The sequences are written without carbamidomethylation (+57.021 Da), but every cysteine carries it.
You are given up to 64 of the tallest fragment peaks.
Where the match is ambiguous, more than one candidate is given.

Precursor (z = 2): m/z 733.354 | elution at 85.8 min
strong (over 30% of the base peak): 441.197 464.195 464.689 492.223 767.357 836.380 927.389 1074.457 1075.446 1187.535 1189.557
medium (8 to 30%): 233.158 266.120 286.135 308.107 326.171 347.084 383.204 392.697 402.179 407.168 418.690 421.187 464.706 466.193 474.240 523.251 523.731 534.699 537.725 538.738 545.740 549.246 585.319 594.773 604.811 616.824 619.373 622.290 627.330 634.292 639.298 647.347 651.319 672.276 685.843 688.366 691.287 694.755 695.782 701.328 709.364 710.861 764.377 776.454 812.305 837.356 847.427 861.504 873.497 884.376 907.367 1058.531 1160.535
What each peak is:
326.171 b3 +VPE
441.197 b4 +D
639.298 b6 +PT
767.357 b7 +Q
927.389 b8 +C
1074.457 b9 +F
1187.535 b10 +L
421.187 internal CFL
549.246 internal QCFL
Possible sequences:
1. VPEDPTQCFLLF - confident
Modifications: only the fixed ones | Formula: C68H100N14O20S | Backbone bonds with an ion: 7 of 11 | From protein: NADH-cytochrome b5 reductase 1 (CYB5R1, Q9UHQ9) | Organism: Homo sapiens | Peptide ends: one end was not made by the enzyme | Stretches of unproven order: V1-E3, P5-T6, L11-F12

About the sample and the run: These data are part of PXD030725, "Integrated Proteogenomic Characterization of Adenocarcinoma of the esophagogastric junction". The sample was prepared from Homo sapiens. Experimental condition: material: esophagogastric junction tissue. The proteins had been digested by trypsin. Measurements were performed with autoflex as the instrument.